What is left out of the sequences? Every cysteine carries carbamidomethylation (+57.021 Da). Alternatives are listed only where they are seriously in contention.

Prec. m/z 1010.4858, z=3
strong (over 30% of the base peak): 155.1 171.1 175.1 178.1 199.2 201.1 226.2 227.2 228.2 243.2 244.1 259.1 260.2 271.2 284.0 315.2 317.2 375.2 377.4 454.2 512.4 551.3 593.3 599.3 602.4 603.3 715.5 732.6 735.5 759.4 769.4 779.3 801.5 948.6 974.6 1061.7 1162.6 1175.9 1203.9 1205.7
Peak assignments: no ion series assigned
Proposed sequence: no confident match
Measured neutral mass: 3028.436 Da

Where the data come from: Digestion enzyme: trypsin. The data were collected using HCD fragmentation. Fragment tolerance: 0.5 m/z.